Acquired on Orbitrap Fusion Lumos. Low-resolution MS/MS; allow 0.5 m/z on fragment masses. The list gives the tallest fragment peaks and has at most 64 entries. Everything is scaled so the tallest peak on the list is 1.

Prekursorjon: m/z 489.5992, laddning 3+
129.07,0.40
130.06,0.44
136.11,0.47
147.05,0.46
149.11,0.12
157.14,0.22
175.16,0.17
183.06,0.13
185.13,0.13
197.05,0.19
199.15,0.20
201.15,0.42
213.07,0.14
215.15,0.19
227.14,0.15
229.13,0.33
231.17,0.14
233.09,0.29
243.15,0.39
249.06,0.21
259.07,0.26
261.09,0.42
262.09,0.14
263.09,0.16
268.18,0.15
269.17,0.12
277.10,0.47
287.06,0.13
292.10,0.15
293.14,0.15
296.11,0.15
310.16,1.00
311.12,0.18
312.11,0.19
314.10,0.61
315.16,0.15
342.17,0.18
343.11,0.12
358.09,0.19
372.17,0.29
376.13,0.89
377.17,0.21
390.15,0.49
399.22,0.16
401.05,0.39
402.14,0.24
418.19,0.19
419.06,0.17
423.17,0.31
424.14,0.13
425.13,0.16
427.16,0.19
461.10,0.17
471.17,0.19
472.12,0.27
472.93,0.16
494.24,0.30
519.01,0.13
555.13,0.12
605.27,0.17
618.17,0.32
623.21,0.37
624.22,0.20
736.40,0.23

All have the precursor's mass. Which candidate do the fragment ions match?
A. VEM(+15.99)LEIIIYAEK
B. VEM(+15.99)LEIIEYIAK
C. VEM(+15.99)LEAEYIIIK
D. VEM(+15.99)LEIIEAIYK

Choice D, VEM(+15.99)LEIIEAIYK. b and y ion matches: 8 for A, 9 for B, 6 for C and 11 for D.

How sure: secure
Interpreted peaks: 310.16 -> y2; 376.13 -> b3; 136.11 -> imm. Y; 147.05 -> y1; 201.15 -> a2; 129.07 -> y1-H2O; 623.21 -> y5; 229.13 -> b2; 618.17 -> b5; 423.17 -> y3; 494.24 -> y4; 736.40 -> y6; 377.17 -> b3 13C; 471.17 -> b4-H2O; 358.09 -> b3-H2O; 605.27 -> y5-H2O; 425.13 -> y7++; 292.10 -> y2-H2O